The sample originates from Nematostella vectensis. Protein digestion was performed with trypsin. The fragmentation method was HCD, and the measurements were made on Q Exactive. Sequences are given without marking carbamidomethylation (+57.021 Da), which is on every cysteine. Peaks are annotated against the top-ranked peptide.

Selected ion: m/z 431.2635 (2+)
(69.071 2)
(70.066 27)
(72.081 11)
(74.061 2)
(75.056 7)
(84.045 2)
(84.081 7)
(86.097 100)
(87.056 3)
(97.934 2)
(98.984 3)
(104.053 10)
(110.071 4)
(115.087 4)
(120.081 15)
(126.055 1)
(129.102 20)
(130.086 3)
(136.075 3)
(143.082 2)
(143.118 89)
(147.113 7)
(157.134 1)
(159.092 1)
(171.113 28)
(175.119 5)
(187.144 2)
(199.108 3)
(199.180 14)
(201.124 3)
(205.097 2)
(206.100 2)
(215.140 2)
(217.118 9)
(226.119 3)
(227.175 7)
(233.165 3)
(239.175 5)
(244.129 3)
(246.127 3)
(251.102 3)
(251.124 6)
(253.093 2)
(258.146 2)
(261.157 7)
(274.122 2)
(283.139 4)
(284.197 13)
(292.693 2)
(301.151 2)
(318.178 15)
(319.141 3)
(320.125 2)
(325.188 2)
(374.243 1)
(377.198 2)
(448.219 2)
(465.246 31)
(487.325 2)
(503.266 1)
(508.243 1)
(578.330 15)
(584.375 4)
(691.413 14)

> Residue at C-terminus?
K, lysine.

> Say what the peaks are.
y1	147.113
y2	261.157
y3	318.178
y4	465.246
y5	578.330
y6	691.413
b2	171.113
b3	284.197
y1-18	129.102
y1-17	130.086
y2-17	244.129
y3-17	301.151
y4-17	448.219
a2	143.118
internal IL-28	199.180
internal FG	205.097
internal IL	227.175
internal FGN	319.141
internal LLF	374.243
internal ILLF	487.325
K-17 immonium	84.081
L/I immonium	86.097
N immonium	87.056
F immonium	120.081

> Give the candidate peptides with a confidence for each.
* GILLFGNK (confident)

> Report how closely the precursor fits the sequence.
m/z calculated: 431.2633. Resulting error: +0.5 ppm.